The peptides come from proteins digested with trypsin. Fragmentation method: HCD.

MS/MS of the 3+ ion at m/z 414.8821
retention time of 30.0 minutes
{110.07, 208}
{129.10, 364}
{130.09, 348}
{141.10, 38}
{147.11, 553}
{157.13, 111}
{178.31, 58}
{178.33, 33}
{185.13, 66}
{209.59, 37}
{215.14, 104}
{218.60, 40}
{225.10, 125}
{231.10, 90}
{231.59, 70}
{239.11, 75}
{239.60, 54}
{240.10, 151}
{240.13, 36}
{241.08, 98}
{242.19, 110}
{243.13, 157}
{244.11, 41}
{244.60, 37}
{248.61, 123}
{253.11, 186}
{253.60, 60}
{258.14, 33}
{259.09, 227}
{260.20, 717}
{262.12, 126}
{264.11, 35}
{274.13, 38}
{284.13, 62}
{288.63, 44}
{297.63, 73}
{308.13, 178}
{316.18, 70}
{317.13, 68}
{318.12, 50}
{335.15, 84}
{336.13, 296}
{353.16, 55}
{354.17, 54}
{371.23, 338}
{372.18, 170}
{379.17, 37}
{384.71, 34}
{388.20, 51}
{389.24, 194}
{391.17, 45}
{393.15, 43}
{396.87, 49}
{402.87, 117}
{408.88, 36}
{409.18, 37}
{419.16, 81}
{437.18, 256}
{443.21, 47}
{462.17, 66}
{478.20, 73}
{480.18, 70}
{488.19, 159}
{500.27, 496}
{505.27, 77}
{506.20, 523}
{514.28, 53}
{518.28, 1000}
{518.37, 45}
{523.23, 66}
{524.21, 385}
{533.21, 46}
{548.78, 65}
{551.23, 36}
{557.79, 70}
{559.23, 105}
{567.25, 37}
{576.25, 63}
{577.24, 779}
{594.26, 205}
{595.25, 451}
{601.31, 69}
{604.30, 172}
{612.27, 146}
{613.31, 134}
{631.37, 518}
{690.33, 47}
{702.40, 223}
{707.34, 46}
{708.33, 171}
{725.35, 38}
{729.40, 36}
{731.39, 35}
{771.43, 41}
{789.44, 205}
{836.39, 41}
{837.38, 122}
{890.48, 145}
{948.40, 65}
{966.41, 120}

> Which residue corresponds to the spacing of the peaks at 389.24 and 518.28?
The two peaks differ by 129.04; this matches glutamate (E), residue mass 129.04.

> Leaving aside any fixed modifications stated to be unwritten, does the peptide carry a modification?
Nope.

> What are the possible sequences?
QSHTSALEELK (99%)

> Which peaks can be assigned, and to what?
110.07 [imm. H], 129.10 [y1-H2O], 130.09 [y1-NH3], 147.11 [y1], 157.13 [int AL-CO], 185.13 [int AL], 215.14 [int LE-CO], 218.60 [b4-H2O++], 225.10 [int SH], 231.10 [int EE-CO], 239.11 [int HT], 241.08 [int EE-H2O], 242.19 [y2-H2O], 243.13 [int LE], 259.09 [int EE], 260.20 [y2], 262.12 [b5-H2O++], 297.63 [b6-H2O++], 316.18 [y5++], 335.15 [b3-H2O], 336.13 [b3-NH3], 353.16 [b3], 354.17 [b7-H2O++], 371.23 [y3-H2O], 372.18 [int LEE], 389.24 [y3], 408.88 [precursor-H2O+++], 437.18 [b4-NH3], 443.21 [int ALEE], 500.27 [y4-H2O], 505.27 [y9-H2O++], 514.28 [y9++], 518.28 [y4], 523.23 [b5-H2O], 524.21 [b5-NH3], 548.78 [y10-H2O++], 557.79 [y10++], 594.26 [b6-H2O], 595.25 [b6-NH3], 612.27 [b6], 631.37 [y5], 702.40 [y6], 707.34 [b7-H2O], 708.33 [b7-NH3], 725.35 [b7], 771.43 [y7-H2O], 789.44 [y7], 836.39 [b8-H2O], 837.38 [b8-NH3], 890.48 [y8], 966.41 [b9-NH3]

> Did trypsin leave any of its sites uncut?
There are none.

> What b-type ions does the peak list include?
b3, b6 and b7.

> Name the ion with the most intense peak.
The peak at m/z 518.28 comes from y4, that is, the last 4 residues (EELK), charge 1+.